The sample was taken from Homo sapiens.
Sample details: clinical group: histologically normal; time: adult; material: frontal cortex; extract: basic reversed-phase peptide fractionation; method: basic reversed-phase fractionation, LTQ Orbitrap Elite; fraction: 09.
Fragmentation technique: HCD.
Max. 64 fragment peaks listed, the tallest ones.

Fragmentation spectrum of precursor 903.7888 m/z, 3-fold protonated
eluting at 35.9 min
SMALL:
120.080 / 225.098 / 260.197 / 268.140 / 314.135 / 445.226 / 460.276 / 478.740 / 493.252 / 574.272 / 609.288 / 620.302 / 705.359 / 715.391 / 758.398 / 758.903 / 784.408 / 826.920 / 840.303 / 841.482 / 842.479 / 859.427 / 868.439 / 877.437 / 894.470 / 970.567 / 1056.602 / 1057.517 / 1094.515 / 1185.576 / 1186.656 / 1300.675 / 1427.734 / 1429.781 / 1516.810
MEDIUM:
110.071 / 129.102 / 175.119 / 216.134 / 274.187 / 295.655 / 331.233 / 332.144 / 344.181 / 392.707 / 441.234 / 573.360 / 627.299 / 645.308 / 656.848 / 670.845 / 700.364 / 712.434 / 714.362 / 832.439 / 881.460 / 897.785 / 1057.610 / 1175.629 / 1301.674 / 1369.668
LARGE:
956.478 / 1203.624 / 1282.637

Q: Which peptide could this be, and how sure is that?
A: [-17.0265]-QRPQPPPPPPGAHSPGATPGPGTATAER (high)

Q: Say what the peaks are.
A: y14 = 1282.637, y10 = 956.478, b12 = 1203.624, b14^2+ = 714.362, b6^2+ = 344.181, b13^2+ = 670.845, b7^2+ = 392.707, y15 = 1369.668, imm. H = 110.071, a12 = 1175.629, parent-H2O^3+ = 897.785, y1 = 175.119, b5^2+ = 295.655, b8^2+ = 441.234, b8 = 881.460, b7 = 784.408, b4 = 493.252, b2 = 268.140, b18-H2O^2+ = 868.439, y11 = 1057.517, b18^2+ = 877.437, y9 = 859.427, int HS = 225.098, b17^2+ = 826.920, y10^2+ = 478.740, y13 = 1185.576
Another precursor seems to contribute: AAFSKDESKEPIVEVR (2+), giving y2 = 274.187, b6 = 620.302, y6 = 712.434, y7 = 841.482, y9 = 1056.602, y11 = 1300.675